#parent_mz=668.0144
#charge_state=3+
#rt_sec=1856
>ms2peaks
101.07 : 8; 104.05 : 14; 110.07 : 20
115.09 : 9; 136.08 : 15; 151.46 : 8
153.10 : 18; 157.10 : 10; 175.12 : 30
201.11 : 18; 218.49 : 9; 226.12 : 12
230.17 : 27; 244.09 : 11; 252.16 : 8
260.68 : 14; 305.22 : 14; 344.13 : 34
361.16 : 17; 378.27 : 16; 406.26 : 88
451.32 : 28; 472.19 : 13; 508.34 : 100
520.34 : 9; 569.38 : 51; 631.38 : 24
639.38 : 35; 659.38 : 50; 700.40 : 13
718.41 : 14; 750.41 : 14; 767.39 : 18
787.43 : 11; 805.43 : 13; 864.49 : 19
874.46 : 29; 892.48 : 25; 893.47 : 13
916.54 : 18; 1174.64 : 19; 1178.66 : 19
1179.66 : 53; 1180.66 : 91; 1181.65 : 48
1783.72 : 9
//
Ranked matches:
#1 [+304.2071]-TPQSSSPMDQMGK[+304.2071] 99%
Modifications: a TMTpro tag on the N-terminus and a TMTpro tag on K13
Monoisotopic mass: 2001.0156 Da
Intensity explained: 42%
Bond coverage: 8 of 12
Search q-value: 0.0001
Observed mass: 2001.021 Da
Order not fixed by the main ion series: P2-Q3, P7-Q10
Fragment matches: 101.07 imm. Q, 104.05 imm. M, 305.22 intact tag, 344.13 PMD internal, 378.27 a1, 406.26 b1, 451.32 y1, 508.34 y2, 631.38 b3, 639.38 y3, 700.40 b4-H2O, 718.41 b4, 750.41 y4-NH3, 787.43 b5-H2O, 805.43 b5, 874.46 b6-H2O, 892.48 b6

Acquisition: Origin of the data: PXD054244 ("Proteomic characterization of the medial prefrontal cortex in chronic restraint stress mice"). This one is from Mus musculus. The sample: material: medial prefrontal cortex. Digested with trypsin. For these measurements the instrument was Orbitrap Fusion Lumos.